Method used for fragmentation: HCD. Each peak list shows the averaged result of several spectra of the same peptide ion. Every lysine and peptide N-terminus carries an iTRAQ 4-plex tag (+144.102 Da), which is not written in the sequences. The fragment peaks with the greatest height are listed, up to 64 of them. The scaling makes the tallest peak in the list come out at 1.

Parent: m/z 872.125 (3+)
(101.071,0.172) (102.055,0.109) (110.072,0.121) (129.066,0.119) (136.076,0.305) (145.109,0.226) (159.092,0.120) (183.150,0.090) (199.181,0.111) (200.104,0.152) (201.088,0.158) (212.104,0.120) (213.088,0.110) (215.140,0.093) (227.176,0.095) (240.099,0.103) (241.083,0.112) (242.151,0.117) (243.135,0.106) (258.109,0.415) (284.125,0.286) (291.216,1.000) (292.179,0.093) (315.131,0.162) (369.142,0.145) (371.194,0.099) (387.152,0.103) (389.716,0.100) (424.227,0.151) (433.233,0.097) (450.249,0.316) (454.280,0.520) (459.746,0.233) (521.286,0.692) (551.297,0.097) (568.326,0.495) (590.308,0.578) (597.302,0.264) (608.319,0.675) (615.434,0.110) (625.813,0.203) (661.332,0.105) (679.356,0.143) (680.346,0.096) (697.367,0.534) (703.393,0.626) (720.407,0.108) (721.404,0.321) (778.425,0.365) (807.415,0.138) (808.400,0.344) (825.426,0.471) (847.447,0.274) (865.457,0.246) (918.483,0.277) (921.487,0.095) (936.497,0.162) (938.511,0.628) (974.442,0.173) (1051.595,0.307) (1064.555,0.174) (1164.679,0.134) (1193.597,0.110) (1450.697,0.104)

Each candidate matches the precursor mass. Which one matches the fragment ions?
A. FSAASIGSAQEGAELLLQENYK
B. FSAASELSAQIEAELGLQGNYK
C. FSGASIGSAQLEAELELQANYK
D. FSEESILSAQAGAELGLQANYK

Pick A, FSAASIGSAQEGAELLLQENYK.

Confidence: confident
Peaks accounted for: 291.22 [y1]; 454.28 [y2]; 568.33 [y3]; 697.37 [y4]; 825.43 [y5]; 938.51 [y6]; 1051.60 [y7]; 1164.68 [y8]; 292.18 [b1]; 450.25 [b3]; 521.29 [b4]; 608.32 [b5]; 721.40 [b6]; 778.43 [b7]; 865.46 [b8]; 936.50 [b9]; 1064.56 [b10]; 1193.60 [b11]; 1450.70 [b14]; 551.30 [y3-NH3]; 679.36 [y4-H2O]; 680.35 [y4-NH3]; 807.42 [y5-H2O]; 808.40 [y5-NH3]; 921.49 [y6-NH3]; 590.31 [b5-H2O]; 703.39 [b6-H2O]; 847.45 [b8-H2O]; 918.48 [b9-H2O]; 129.07 [int GA]; 199.18 [int LL-CO]; 200.10 [int AQ]; 201.09 [int AE]; 215.14 [int EL-CO]; 227.18 [int LL]; 240.10 [int QE-H2O]; 242.15 [int LQ]; 243.14 [int EL]; 258.11 [int QE]; 315.13 [int QEG]; 371.19 [int LQE]; 387.15 [int EGAE]; 101.07 [imm Q]; 102.06 [imm E]; 136.08 [imm Y]; 145.11 [whole tag]